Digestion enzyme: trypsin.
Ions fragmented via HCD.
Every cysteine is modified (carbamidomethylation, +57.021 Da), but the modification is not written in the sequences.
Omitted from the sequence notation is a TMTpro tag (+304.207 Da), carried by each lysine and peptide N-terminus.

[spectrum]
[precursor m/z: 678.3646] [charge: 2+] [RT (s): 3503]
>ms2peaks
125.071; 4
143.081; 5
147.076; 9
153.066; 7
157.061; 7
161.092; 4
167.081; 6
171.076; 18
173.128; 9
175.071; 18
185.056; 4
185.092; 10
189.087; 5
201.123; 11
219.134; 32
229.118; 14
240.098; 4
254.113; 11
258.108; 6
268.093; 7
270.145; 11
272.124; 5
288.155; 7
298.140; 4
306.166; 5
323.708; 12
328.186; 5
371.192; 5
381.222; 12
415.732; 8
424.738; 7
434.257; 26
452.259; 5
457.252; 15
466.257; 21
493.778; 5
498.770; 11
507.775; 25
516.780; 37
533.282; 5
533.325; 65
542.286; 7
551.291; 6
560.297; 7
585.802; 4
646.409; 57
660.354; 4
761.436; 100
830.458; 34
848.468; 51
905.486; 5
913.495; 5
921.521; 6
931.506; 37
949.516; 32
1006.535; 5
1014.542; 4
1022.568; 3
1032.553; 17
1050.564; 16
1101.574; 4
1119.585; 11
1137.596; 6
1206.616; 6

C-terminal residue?
L/I, leucine or isoleucine.

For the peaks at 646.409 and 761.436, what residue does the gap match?
The gap is 115.027, which matches aspartate (D), residue mass 115.027.

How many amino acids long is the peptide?
It has 10 residues.

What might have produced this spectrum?
#1 EVLDSTTSSL 99%

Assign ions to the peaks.
147.076 → int. SS-CO
157.061 → int. SS-H2O
161.092 → int. ST-CO
171.076 → int. ST-H2O
175.071 → int. SS
189.087 → int. ST
201.123 → y2-H2O+
219.134 → y2+
229.118 → int. LD
288.155 → y3-H2O+
306.166 → y3+
328.186 → int. VLD
434.257 → b1+
533.325 → b2+
646.409 → b3+
761.436 → b4+
830.458 → b5-H2O+
848.468 → b5+
921.521 → a6+
931.506 → b6-H2O+
949.516 → b6+
1022.568 → a7+
1032.553 → b7-H2O+
1050.564 → b7+
1119.585 → b8-H2O+
1137.596 → b8+
1206.616 → b9-H2O+

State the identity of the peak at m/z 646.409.
The ion observed at m/z 646.409 is b3+. It represents the first 3 residues (EVL), charge 1+.

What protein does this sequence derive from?
Metabotropic glutamate receptor 3 (Grm3, Q9QYS2), residues 870 to 879.